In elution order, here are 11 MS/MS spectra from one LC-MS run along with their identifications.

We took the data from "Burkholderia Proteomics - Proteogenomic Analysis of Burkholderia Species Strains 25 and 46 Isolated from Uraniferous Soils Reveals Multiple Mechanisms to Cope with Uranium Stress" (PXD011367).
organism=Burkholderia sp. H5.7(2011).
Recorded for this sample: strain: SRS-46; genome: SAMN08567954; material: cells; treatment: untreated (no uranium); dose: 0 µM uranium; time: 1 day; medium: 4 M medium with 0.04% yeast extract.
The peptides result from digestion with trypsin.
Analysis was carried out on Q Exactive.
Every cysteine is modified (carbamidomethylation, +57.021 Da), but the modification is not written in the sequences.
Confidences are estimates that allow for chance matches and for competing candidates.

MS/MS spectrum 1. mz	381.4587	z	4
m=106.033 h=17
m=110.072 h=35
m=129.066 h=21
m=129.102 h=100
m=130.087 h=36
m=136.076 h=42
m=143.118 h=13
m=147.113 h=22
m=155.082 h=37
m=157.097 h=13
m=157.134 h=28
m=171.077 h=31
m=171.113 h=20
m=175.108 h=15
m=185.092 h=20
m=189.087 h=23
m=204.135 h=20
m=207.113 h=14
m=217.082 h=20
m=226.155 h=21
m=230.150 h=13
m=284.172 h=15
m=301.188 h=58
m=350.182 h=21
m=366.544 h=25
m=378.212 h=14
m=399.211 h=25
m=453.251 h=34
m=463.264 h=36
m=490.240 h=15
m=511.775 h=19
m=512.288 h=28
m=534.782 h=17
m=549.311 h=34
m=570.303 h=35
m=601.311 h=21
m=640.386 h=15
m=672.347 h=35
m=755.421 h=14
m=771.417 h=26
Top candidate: QAALAYHQNPKPGK
Confidence: high
Calculated monoisotopic mass: 1521.8052 Da
Share of listed intensity explained: 39%
Measured neutral mass: 1521.806 Da
Assigned peaks:
y1: 147.113
y2: 204.135
y3: 301.188
y8++: 453.251
y9++: 534.782
y10++: 570.303
y1-H2O: 129.102
y1-NH3: 130.087
b9-H2O++: 490.240
immonium H: 110.072
immonium Y: 136.076

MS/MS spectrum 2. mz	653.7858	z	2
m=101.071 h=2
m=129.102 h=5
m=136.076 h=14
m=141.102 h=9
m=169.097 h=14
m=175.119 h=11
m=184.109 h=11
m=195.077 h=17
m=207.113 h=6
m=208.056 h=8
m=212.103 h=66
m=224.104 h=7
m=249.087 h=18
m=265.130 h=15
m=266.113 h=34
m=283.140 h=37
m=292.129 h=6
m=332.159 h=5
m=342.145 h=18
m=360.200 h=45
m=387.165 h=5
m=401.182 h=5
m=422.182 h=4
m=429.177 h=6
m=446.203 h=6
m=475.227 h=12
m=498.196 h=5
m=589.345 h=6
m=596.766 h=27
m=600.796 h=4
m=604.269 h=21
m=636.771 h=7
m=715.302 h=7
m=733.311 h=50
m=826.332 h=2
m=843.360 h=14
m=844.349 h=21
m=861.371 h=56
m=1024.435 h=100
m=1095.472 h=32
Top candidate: NPAYQEEDGQR
Confidence: high
Calculated monoisotopic mass: 1305.5586 Da
Share of listed intensity explained: 87%
Measured neutral mass: 1305.557 Da
Assigned peaks:
y1: 175.119
y3: 360.200
y4: 475.227
y5: 604.269
y6: 733.311
y7: 861.371
y8: 1024.435
y9: 1095.472
y10++: 596.766
b2: 212.103
b3: 283.140
b4: 446.203
y6-H2O: 715.302
y7-H2O: 843.360
y7-NH3: 844.349
y7-H2O++: 422.182
b2-NH3: 195.077
b3-H2O: 265.130
b3-NH3: 266.113
b4-NH3: 429.177
a2: 184.109
int(PA-CO): 141.102
int(PA): 169.097
int(YQ): 292.129
int(PAY): 332.159
immonium Q: 101.071
immonium Y: 136.076

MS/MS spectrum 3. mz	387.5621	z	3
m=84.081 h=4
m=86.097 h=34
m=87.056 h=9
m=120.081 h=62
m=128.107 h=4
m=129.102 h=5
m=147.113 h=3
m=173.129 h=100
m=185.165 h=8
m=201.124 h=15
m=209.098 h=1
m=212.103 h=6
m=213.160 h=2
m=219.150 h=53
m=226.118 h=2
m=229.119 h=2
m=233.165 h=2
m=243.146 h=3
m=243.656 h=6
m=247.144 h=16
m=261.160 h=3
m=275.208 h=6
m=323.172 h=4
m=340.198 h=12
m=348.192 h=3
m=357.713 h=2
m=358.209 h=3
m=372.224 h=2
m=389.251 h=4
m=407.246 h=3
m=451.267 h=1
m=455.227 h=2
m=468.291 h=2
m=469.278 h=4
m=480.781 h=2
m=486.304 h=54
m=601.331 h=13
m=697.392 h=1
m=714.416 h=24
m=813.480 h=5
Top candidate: SLFVIDPNKK
Confidence: high
Calculated monoisotopic mass: 1159.6601 Da
Share of listed intensity explained: 97%
Measured neutral mass: 1159.664 Da
Assigned peaks:
y1: 147.113
y2: 275.208
y3: 389.251
y4: 486.304
y4++: 243.656
y5: 601.331
y6: 714.416
y6++: 357.713
y7: 813.480
y7++: 407.246
y8++: 480.781
b2: 201.124
b3: 348.192
y1-H2O: 129.102
y3-NH3: 372.224
y4-H2O: 468.291
y4-NH3: 469.278
y6-NH3: 697.392
a2: 173.129
int(VI-CO): 185.165
int(PN): 212.103
int(VI): 213.160
int(FV-CO): 219.150
int(ID): 229.119
int(LF-CO): 233.165
int(NK): 243.146
int(FV): 247.144
int(LF): 261.160
int(PNK): 340.198
int(DPNK): 455.227
immonium K-NH3: 84.081
immonium L/I: 86.097
immonium N: 87.056
immonium F: 120.081

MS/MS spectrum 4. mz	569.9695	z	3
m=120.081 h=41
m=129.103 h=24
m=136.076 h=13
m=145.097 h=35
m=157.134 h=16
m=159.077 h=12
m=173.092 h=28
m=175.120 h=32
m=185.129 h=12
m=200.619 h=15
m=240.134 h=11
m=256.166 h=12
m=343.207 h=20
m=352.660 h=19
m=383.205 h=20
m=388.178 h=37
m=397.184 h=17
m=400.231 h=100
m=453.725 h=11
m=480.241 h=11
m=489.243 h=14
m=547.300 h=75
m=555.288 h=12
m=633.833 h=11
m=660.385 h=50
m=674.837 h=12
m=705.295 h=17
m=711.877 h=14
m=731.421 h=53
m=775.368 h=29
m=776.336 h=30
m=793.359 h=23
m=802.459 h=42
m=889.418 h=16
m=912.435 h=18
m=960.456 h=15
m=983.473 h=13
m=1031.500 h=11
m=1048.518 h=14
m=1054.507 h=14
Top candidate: QAANHAEALAAIFPGAR
Confidence: fairly high
Calculated monoisotopic mass: 1706.8853 Da
Share of listed intensity explained: 73%
Measured neutral mass: 1706.887 Da
Assigned peaks:
y1: 175.120
y4: 400.231
y4++: 200.619
y5: 547.300
y6: 660.385
y7: 731.421
y8: 802.459
b8: 793.359
b8++: 397.184
b9++: 453.725
b10++: 489.243
b11: 1048.518
y4-NH3: 383.205
b7-NH3: 705.295
b7-H2O++: 352.660
b8-NH3: 776.336
b8-H2O++: 388.178
b9-NH3: 889.418
b10-NH3: 960.456
b10-H2O++: 480.241
b11-NH3: 1031.500
int(AL-CO): 157.134
int(AL): 185.129
int(ALA): 256.166
immonium F: 120.081

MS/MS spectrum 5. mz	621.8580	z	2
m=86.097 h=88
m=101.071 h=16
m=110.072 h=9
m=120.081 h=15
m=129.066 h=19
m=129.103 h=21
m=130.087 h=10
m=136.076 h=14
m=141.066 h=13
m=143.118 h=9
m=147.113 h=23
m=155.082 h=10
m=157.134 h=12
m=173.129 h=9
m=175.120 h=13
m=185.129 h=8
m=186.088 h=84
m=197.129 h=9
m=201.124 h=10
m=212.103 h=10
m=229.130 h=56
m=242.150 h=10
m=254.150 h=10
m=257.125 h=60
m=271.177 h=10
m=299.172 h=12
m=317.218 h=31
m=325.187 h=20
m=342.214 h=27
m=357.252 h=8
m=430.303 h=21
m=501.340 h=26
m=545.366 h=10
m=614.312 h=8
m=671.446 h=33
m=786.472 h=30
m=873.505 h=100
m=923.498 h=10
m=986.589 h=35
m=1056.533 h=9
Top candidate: AGGALSDGIALGLK
Confidence: high
Calculated monoisotopic mass: 1241.6980 Da
Share of listed intensity explained: 77%
Measured neutral mass: 1241.701 Da
Assigned peaks:
y1: 147.113
y3: 317.218
y4: 430.303
y5: 501.340
y7: 671.446
y8: 786.472
y9: 873.505
y10: 986.589
b2: 129.066
b3: 186.088
b4: 257.125
y1-H2O: 129.103
y1-NH3: 130.087
a2: 101.071
a4: 229.130
int(AL-CO): 157.134
int(LS-CO): 173.129
int(AL): 185.129
int(LS): 201.124
int(GAL): 242.150
int(GGAL): 299.172
immonium L/I: 86.097

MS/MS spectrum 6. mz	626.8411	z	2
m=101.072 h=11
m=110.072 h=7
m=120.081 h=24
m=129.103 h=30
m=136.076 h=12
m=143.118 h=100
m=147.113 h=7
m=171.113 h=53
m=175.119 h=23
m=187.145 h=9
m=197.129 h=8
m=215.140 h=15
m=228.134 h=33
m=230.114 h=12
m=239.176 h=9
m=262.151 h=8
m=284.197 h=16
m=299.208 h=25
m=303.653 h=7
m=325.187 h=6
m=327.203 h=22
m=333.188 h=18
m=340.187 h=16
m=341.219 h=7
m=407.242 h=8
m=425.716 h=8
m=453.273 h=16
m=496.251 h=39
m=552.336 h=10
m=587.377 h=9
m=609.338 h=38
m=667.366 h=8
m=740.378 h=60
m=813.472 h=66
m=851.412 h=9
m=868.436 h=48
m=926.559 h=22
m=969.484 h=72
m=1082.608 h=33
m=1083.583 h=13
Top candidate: GILTQMLYASR
Confidence: high
Calculated monoisotopic mass: 1251.6645 Da
Share of listed intensity explained: 60%
Measured neutral mass: 1251.668 Da
Assigned peaks:
y1: 175.119
y2: 262.151
y3: 333.188
y4: 496.251
y5: 609.338
y6: 740.378
y7: 868.436
y8: 969.484
b2: 171.113
b3: 284.197
y7-NH3: 851.412
y7-H2O++: 425.716
a2: 143.118
int(LT-CO): 187.145
int(LT-H2O): 197.129
int(LT): 215.140
int(TQ): 230.114
immonium Q: 101.072
immonium Y: 136.076

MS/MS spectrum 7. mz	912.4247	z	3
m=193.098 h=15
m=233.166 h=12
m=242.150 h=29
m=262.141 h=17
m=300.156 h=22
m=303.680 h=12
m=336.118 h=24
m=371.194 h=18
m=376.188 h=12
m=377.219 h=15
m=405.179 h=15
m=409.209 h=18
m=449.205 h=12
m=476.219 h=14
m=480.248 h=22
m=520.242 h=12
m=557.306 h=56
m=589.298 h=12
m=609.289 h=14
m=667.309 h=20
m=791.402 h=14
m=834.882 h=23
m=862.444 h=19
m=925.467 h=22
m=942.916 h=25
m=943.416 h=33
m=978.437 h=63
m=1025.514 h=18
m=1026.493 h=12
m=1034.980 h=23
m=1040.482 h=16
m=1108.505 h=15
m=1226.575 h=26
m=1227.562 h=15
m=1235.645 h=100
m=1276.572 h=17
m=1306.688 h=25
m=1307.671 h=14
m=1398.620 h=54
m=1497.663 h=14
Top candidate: ALGYDFIASEGNVGDWDSTKEAFDK
Confidence: high
Calculated monoisotopic mass: 2734.2399 Da
Share of listed intensity explained: 52%
Measured neutral mass: 2734.252 Da
Assigned peaks:
y2: 262.141
y3: 409.209
y4: 480.248
y5: 609.289
y8: 925.467
y9: 1040.482
y10: 1226.575
y12: 1398.620
y15++: 834.882
y17++: 942.916
y18++: 978.437
y19++: 1034.980
y20++: 1108.505
b3: 242.150
b5: 520.242
b6: 667.309
int(GYD): 336.118
int(DFI): 376.188
int(LGYD): 449.205
y17++ isotope: 943.416

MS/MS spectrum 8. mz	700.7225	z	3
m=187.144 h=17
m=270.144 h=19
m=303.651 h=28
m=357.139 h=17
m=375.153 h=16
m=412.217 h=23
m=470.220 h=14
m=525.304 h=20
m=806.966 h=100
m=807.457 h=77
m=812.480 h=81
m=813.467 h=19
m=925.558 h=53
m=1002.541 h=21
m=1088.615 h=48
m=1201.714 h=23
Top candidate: GTDTLPATAALYLPLKAPMR
Confidence: fairly high
Calculated monoisotopic mass: 2099.1449 Da
Share of listed intensity explained: 72%
Measured neutral mass: 2099.146 Da
Assigned peaks:
y7: 812.480
y8: 925.558
y9: 1088.615
y10: 1201.714
y15++: 806.966
b4: 375.153
b4-H2O: 357.139
b5-H2O: 470.220
int(PAT): 270.144
int(PATAA): 412.217
int(PATAAL): 525.304

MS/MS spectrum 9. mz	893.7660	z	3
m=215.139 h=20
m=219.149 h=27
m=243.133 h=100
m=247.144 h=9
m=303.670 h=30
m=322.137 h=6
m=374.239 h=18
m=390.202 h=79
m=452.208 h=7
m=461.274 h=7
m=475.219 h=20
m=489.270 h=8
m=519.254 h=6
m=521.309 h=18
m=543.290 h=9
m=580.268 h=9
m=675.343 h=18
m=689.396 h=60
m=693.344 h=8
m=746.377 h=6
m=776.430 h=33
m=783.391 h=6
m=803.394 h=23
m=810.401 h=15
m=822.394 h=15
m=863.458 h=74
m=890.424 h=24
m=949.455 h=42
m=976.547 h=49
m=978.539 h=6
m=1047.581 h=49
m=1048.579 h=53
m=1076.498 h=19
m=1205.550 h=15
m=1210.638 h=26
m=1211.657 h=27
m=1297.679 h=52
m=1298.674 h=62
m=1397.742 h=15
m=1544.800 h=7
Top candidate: LFTMFAAPPEQQLEWSGAGVEGASR
Confidence: fairly high
Calculated monoisotopic mass: 2678.2799 Da
Share of listed intensity explained: 23%
Measured neutral mass: 2678.276 Da
Assigned peaks:
y4: 390.202
y5: 519.254
y7: 675.343
y8: 746.377
y9: 803.394
y10: 890.424
y11: 1076.498
y12: 1205.550
y18++: 949.455
b6-H2O: 693.344
int(PPEQQ): 580.268
Apparently also in the isolation window: LEFVSYALSSPAFNIK [z=2] - b2 243.133, y3 374.239, b4 489.270, y4 521.309, y6 689.396, y7 776.430, b7 810.401, y8 863.458, y9 976.547, y10 1047.581, y11 1210.638, y12 1297.679

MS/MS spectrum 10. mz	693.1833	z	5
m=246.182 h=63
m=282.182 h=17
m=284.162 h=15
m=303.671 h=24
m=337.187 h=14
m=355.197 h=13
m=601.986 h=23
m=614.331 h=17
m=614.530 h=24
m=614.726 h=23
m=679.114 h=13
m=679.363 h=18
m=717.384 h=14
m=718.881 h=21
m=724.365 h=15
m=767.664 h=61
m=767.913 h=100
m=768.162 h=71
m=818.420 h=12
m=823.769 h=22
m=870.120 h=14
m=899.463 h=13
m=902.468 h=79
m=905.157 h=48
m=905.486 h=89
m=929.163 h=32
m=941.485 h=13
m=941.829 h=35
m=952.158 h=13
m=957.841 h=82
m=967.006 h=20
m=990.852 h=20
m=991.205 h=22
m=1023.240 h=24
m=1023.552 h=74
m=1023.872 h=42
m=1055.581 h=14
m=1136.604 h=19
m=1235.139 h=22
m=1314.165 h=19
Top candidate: ALPLPVSAPFHSSLLKPASDQLRDYLANVDVK
Confidence: fairly high
Calculated monoisotopic mass: 3460.8718 Da
Share of listed intensity explained: 41%
Measured neutral mass: 3460.880 Da
Assigned peaks:
y2: 246.182
y12++: 717.384
y14++: 818.420
y16++: 902.468
y16+++: 601.986
y22++: 1235.139
y22+++: 823.769
y24+++: 905.157
y26+++: 957.841
y27+++: 990.852
b3: 282.182
int(PVS): 284.162
int(PVSA): 355.197
y24+++ isotope: 905.486

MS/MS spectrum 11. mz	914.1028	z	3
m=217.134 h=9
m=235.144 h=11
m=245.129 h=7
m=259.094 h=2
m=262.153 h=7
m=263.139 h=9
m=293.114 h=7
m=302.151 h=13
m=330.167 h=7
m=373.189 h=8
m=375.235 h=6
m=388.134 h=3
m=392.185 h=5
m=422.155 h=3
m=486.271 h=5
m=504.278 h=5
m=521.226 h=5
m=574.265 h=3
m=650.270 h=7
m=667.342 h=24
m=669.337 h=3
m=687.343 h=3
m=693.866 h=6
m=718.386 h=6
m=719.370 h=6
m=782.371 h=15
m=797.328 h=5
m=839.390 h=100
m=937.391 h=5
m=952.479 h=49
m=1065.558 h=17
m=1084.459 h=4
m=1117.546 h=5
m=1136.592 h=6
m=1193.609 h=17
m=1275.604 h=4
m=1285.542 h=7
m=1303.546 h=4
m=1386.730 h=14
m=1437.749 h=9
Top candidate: VYEEEFGTFGGSPFGALIGDYEISR
Confidence: high
Calculated monoisotopic mass: 2739.2704 Da
Share of listed intensity explained: 88%
Measured neutral mass: 2739.287 Da
Assigned peaks:
y2: 262.153
y3: 375.235
y4: 504.278
y5: 667.342
y6: 782.371
y7: 839.390
y8: 952.479
y9: 1065.558
y10: 1136.592
y11: 1193.609
y13: 1437.749
y13++: 719.370
b2: 263.139
b3: 392.185
b4: 521.226
b5: 650.270
b6: 797.328
b12: 1303.546
y4-H2O: 486.271
b2-H2O: 245.129
b8-H2O: 937.391
b9-H2O: 1084.459
b12-H2O: 1285.542
a2: 235.144
int(EE): 259.094
int(YE): 293.114
int(PFG): 302.151
int(EIS): 330.167
int(PFGA): 373.189
int(EEE): 388.134
int(YEE): 422.155